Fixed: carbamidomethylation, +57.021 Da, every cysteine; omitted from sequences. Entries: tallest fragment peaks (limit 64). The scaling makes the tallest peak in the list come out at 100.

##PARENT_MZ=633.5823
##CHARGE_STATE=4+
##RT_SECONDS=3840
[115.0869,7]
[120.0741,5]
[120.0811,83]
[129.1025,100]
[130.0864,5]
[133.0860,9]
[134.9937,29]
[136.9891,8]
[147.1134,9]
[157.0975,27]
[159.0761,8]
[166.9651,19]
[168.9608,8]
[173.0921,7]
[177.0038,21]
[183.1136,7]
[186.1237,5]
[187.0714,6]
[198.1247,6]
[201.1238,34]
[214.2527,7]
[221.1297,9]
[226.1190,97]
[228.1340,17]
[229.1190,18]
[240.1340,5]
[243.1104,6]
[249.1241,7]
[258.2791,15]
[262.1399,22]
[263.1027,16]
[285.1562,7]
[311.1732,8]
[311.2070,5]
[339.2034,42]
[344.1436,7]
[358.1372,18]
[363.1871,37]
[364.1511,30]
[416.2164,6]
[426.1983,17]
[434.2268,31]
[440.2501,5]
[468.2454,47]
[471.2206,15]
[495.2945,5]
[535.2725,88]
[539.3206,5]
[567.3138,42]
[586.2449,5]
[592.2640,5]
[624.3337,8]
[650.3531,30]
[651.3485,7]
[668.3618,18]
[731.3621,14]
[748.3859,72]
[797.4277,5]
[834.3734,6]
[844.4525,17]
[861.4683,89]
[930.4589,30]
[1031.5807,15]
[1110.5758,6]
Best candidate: GVPQIEVTFDIDANGILNVTATDK with an M+1 precursor
Match confidence: good, 90%
Modified residues: none
Calculated monoisotopic mass: 2529.2962 Da
Backbone bonds with an ion: 11 of 23
Order not fixed by the main ion series: G1-V2, P3-I5, V7-N14, G15-I16, N18-V19
Peak assignments:
- immonium F, 120.0811
- a2, 129.1025
- y1-NH3, 130.0864
- y1, 147.1134
- b2, 157.0975
- int. DA-CO, 159.0761
- y3-H2O++, 173.0921
- int. VT-H2O, 183.1136
- int. DA, 187.0714
- int. PQ-CO, 198.1247
- int. VT, 201.1238
- int. TF-CO, 221.1297
- int. PQ, 226.1190
- int. LN, 228.1340
- int. EV, 229.1190
- int. ANG, 243.1104
- int. TF, 249.1241
- y2, 262.1399
- int. FD, 263.1027
- int. NGI, 285.1562
- int. PQI, 339.2034
- int. DID, 344.1436
- int. DANG, 358.1372
- y3, 363.1871
- int. TFD, 364.1511
- y4-H2O, 416.2164
- y4, 434.2268
- int. PQIE, 468.2454
- b5, 495.2945
- y5, 535.2725
- int. PQIEV, 567.3138
- b6, 624.3337
- int. PQIEVT, 668.3618
- y7-NH3, 731.3621
- y7, 748.3859
- y8-NH3, 844.4525
- y8, 861.4683
- y10, 1031.5807

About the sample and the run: Organism(s): Homo sapiens. Digestion of the proteins employed trypsin. Ions fragmented via HCD.